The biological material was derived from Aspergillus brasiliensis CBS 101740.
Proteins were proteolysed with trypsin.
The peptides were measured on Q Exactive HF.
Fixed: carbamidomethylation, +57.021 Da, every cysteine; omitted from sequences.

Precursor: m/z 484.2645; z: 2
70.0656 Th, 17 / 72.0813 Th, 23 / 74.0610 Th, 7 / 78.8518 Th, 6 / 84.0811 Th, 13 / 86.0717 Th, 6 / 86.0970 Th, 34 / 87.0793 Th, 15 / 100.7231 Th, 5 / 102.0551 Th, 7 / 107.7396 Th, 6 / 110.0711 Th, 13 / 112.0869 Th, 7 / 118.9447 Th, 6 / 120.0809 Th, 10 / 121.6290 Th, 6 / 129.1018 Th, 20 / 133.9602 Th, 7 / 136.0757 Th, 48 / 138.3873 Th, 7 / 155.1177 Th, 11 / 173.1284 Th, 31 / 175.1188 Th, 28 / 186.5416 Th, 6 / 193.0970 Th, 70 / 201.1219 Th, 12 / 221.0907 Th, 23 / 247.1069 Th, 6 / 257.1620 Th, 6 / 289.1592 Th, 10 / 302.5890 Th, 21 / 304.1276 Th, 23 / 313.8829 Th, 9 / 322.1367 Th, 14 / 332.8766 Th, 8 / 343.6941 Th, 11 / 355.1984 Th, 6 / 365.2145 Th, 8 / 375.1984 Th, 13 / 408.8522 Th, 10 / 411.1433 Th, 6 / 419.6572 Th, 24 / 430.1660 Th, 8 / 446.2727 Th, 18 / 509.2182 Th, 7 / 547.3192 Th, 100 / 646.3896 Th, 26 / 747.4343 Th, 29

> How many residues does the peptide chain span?
Residue count: 9.

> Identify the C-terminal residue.
R, that is, arginine.

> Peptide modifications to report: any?
No.

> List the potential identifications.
{"GYTVTATVR": "confident"}

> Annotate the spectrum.
72.0813 imm(V) | 74.0610 imm(T) | 112.0869 imm(R-NH3) | 136.0757 imm(Y) | 173.1284 internal TV-CO | 175.1188 y1 | 193.0970 a2 | 201.1219 internal TV | 221.0907 b2 | 257.1620 y2-NH3 | 304.1276 b3-H2O | 322.1367 b3 | 365.2145 y7-H2O++ | 446.2727 y4 | 547.3192 y5 | 646.3896 y6 | 747.4343 y7

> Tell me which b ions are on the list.
b2 and b3.

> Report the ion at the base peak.
The identity of the m/z 547.3192 peak is y5: the last 5 residues (TATVR), charge 1+.

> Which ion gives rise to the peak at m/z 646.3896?
The peak at m/z 646.3896 is y6: the last 6 residues (VTATVR), charge 1+.